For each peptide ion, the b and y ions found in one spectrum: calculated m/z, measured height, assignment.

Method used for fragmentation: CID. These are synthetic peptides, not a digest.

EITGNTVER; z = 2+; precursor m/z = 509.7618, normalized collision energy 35
175.119: 15 (y1)
243.134: 11 (b2)
304.162: 37 (y2)
309.664: 1 (y5++)
338.175: 1 (y6++)
344.182: 2 (b3)
388.698: 100 (y7++)
401.203: 1 (b4)
403.230: 29 (y3)
445.241: 2 (y8++)
504.278: 25 (y4)
515.246: 1 (b5)
616.294: 1 (b6)
618.321: 13 (y5)
675.342: 37 (y6)
715.362: 2 (b7)
776.390: 50 (y7)
844.405: 3 (b8)
889.474: 1 (y8)

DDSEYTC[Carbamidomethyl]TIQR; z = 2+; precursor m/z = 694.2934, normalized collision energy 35
231.061: 4 (b2)
303.178: 22 (y2)
318.093: 5 (b3)
339.174: 1 (y5++)
389.697: 1 (y6++)
416.262: 14 (y3)
447.136: 14 (b4)
471.229: 4 (y7++)
517.309: 33 (y4)
535.750: 2 (y8++)
579.266: 33 (y9++)
610.199: 30 (b5)
636.780: 6 (y10++)
677.340: 56 (y5)
711.247: 17 (b6)
778.388: 100 (y6)
871.277: 11 (b7)
941.451: 73 (y7)
972.325: 7 (b8)
1070.494: 11 (y8)
1085.409: 13 (b9)
1157.526: 3 (y9)
1213.468: 13 (b10)
1272.552: 1 (y10)

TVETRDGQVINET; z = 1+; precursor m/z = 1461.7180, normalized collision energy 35
431.214: 1 (b4)
476.235: 1 (y4)
575.304: 1 (y5)
587.315: 3 (b5)
702.342: 25 (b6)
703.362: 2 (y6)
759.363: 2 (b7)
760.384: 1 (y7)
887.422: 2 (b8)
986.490: 2 (b9)
1031.512: 6 (y9)
1099.574: 3 (b10)
1132.559: 100 (y10)
1213.617: 9 (b11)
1261.602: 3 (y11)
1342.660: 35 (b12)
1360.670: 29 (y12)

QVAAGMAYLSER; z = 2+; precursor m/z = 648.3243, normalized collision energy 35
228.134: 13 (b2)
299.171: 12 (b3)
304.162: 24 (y2)
370.208: 12 (b4)
391.194: 63 (y3)
427.230: 7 (b5)
435.213: 5 (y7++)
499.242: 13 (y9++)
504.278: 61 (y4)
534.761: 26 (y10++)
558.270: 14 (b6)
584.295: 8 (y11++)
629.308: 17 (b7)
667.341: 83 (y5)
738.378: 100 (y6)
792.371: 9 (b8)
869.419: 31 (y7)
905.455: 16 (b9)
926.440: 96 (y8)
992.487: 7 (b10)
997.477: 39 (y9)
1068.514: 78 (y10)
1121.530: 5 (b11)
1167.583: 5 (y11)

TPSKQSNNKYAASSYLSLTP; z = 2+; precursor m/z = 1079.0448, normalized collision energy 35
414.235: 1 (b4)
417.234: 1 (y4)
530.318: 1 (y5)
542.293: 1 (b5)
610.307: 1 (b11++)
629.325: 1 (b6)
689.341: 1 (b13++)
693.382: 1 (y6)
732.857: 1 (b14++)
743.368: 1 (b7)
764.886: 1 (y14++)
780.414: 1 (y7)
808.402: 1 (y15++)
814.389: 1 (b15++)
857.411: 1 (b8)
867.446: 1 (y8)
870.931: 8 (b16++)
872.431: 2 (y16++)
914.447: 5 (b17++)
936.479: 1 (y17++)
938.483: 1 (y9)
970.989: 28 (b18++)
979.995: 2 (y18++)
985.506: 2 (b9)
1009.520: 1 (y10)
1021.513: 100 (b19++)
1028.521: 1 (y19++)
1148.569: 1 (b10)
1172.583: 1 (y11)
1219.607: 2 (b11)
1290.644: 3 (b12)
1300.678: 1 (y12)
1377.676: 1 (b13)
1414.721: 1 (y13)
1464.708: 1 (b14)
1528.764: 1 (y14)
1615.796: 1 (y15)
1627.771: 1 (b15)
1740.855: 1 (b16)
1743.855: 1 (y16)
1827.887: 1 (b17)

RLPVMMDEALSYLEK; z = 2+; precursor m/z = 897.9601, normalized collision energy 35
270.192: 4 (b2)
276.155: 6 (y2)
367.245: 2 (b3)
389.239: 28 (y3)
412.232: 2 (y7++)
422.214: 2 (b7++)
466.314: 19 (b4)
476.753: 5 (y8++)
486.736: 8 (b8++)
522.254: 22 (b9++)
534.266: 3 (y9++)
552.303: 23 (y4)
578.796: 11 (b10++)
597.354: 12 (b5)
622.312: 18 (b11++)
639.335: 28 (y5)
665.307: 4 (y11++)
703.844: 17 (b12++)
728.395: 21 (b6)
752.419: 20 (y6)
760.386: 12 (b13++)
763.367: 10 (y13++)
819.909: 9 (y14++)
823.456: 30 (y7)
824.907: 13 (b14++)
843.422: 100 (b7)
952.499: 59 (y8)
972.464: 33 (b8)
1043.501: 44 (b9)
1067.526: 13 (y9)
1156.585: 60 (b10)
1198.566: 10 (y10)
1243.617: 52 (b11)
1329.606: 10 (y11)
1406.681: 70 (b12)
1519.765: 58 (b13)
1525.728: 17 (y13)
1638.812: 5 (y14)
1648.807: 55 (b14)